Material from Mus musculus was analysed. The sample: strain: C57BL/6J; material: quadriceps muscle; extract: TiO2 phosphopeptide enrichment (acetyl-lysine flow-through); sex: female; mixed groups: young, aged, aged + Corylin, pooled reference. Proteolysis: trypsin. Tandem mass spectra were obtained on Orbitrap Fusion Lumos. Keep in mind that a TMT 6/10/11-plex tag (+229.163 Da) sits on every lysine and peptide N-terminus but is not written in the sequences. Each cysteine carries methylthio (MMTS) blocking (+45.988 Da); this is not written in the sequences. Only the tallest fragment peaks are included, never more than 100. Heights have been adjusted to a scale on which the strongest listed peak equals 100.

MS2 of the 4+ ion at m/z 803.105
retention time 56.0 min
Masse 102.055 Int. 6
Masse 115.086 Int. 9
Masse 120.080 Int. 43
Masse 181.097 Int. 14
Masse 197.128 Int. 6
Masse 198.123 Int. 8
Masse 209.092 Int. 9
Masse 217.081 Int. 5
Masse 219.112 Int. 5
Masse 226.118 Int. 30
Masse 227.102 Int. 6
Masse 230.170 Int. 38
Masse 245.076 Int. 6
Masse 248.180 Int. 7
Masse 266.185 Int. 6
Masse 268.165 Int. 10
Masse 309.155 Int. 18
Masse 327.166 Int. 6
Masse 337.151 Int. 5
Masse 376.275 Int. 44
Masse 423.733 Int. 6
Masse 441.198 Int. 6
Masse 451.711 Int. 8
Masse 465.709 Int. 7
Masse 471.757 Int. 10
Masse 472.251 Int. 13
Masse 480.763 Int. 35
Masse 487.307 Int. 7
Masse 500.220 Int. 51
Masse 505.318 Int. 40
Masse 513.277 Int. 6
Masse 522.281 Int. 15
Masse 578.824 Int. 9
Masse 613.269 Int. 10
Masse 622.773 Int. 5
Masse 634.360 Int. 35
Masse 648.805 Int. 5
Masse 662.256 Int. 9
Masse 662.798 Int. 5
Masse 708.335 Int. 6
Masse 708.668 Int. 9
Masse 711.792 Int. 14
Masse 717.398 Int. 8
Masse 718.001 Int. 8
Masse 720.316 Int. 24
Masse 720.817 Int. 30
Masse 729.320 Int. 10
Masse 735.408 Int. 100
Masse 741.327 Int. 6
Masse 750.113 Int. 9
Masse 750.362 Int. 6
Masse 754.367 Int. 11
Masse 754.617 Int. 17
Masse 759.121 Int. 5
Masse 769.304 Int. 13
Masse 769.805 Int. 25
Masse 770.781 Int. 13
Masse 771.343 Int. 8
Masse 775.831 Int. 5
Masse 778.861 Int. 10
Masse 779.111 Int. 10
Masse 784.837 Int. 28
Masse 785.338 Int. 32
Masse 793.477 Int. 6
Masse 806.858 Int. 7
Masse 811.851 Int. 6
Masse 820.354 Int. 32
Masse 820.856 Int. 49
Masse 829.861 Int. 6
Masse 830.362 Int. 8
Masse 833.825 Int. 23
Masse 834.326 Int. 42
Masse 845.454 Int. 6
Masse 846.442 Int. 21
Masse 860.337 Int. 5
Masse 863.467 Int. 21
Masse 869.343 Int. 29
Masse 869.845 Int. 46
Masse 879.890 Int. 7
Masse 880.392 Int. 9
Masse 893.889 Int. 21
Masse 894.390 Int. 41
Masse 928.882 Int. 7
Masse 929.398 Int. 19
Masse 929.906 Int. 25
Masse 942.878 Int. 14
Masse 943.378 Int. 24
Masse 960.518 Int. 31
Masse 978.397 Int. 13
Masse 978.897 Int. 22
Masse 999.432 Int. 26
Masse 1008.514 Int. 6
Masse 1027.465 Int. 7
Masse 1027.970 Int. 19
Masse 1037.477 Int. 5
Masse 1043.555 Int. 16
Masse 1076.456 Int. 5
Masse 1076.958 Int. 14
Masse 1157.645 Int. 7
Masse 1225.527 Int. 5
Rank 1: HRECES(+79.97)PEVDEAFALT(+79.97)PQTEEK
Match confidence: 99%
Calculated mass: 3208.3901 Da
Matched intensity: 75%
Protein: Myocyte enhancer factor 2D (Mef2d, E9QKT0)
Species: Mus musculus
Neutral mass: 3208.391 Da
Assigned peaks:
102.055: immonium E
120.080: immonium F
198.123: int(PQ-28)
209.092: int(PE-18)
217.081: int(DE-28)
219.112: int(AF)
226.118: int(PQ)
227.102: int(PE)
230.170: cleaved tag
245.076: int(DE)
309.155: int(PQT-18)
327.166: int(PQT)
376.275: y1
441.198: int(PEVD)
465.709: b5(2+)
471.757: y6-18(2+)
472.251: y6-17(2+)
480.763: y6(2+)
487.307: y2-18
500.220: b6-98(2+)
505.318: y2
522.281: y7-98(2+)
578.824: y8-98(2+)
613.269: b8-98(2+)
634.360: y3
662.256: b8(2+)
662.798: b9-98(2+)
711.792: b9(2+)
717.398: y4-18
720.316: b10-98(2+)
720.817: b10-98(2+) iso1
735.408: y4
769.304: b10(2+)
784.837: b11-98(2+)
785.338: b11-98(2+) iso1
820.354: b12-98(2+)
820.856: b12-98(2+) iso1
833.825: b11(2+)
834.326: b11(2+) iso1
845.454: y5-18
846.442: y5-17
860.337: b12-18(2+)
863.467: y5
869.343: b12(2+)
869.845: b12(2+) iso1
893.889: b13-98(2+)
894.390: b13-98(2+) iso1
942.878: b13(2+)
943.378: b13(2+) iso1
960.518: y6
978.397: b14(2+)
978.897: b14(2+) iso1
999.432: b6-98
1043.555: y7-98
1076.456: b16-98(2+)
1225.527: b8-98